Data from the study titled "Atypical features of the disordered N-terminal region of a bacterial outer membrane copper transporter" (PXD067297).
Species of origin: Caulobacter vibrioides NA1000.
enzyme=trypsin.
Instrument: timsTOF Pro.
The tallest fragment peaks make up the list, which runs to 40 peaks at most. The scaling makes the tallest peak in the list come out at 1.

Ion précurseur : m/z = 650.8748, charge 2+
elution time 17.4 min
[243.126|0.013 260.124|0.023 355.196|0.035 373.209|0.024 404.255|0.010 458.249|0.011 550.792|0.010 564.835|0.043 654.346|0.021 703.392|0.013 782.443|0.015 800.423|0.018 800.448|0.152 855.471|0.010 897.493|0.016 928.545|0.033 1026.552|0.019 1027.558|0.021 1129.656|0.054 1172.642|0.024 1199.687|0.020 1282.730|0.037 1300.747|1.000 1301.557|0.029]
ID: TASLKPAEVEKK [very strong]
PTMs: none | Formula: C57H101N15O19 | Calculated mass: 1299.7398 Da | Intensity explained: 88% | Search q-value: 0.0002 | Measured neutral mass: 1299.735 Da | Cleavage: one end was not made by the enzyme
Identified fragments: 1300.75 = precursor, 800.45 = y7, 564.84 = y10^2, 355.20 = b4-H2O, 928.55 = y8, 373.21 = b4, 260.12 = b3, 654.35 = internal PAEVEK, 1027.56 = b10+i, 1199.69 = y11, 1026.55 = b10, 897.49 = b9, 782.44 = y7-H2O, 703.39 = y6, 404.26 = y3